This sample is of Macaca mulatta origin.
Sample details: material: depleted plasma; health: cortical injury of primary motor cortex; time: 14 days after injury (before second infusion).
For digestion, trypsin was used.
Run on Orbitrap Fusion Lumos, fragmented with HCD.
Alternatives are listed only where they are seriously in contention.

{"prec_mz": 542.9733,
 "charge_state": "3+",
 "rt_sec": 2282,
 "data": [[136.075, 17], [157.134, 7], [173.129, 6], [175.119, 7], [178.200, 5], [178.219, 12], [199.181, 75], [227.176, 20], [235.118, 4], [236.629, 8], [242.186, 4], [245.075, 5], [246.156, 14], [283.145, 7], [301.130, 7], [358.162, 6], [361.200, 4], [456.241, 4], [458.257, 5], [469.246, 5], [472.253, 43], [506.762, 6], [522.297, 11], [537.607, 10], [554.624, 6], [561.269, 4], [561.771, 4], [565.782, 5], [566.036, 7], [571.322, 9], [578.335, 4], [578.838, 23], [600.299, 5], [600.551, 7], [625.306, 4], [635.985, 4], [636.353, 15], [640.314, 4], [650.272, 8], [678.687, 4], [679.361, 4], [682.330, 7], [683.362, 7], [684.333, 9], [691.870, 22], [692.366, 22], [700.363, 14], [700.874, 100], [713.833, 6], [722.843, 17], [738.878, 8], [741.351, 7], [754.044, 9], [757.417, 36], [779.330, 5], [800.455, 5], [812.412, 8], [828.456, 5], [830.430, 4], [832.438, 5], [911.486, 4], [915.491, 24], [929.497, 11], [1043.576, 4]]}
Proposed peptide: LIEDLKSKEVPEAR - 0.99
Elemental formula: C71H123N19O24
Theoretical neutral mass: 1625.8988 Da
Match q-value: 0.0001
Precursor neutral mass: 1625.898 Da
Residues whose order the peaks leave open: P11-E12
Ions assigned: y12^2 = 700.874, a2 = 199.181, y4 = 472.253, y13^2 = 757.417, y8 = 915.491, y10^2 = 578.838, y12-17^2 = 692.366, y12-18^2 = 691.870, b2 = 227.176, y11^2 = 636.353, y2 = 246.156, y6 = 700.363, y9^2 = 522.297, y5 = 571.322, y4^2 = 236.629, y1 = 175.119, int(IED) = 358.162, int(ED) = 245.075, y7 = 828.456, b10^2 = 578.335, int(LK) = 242.186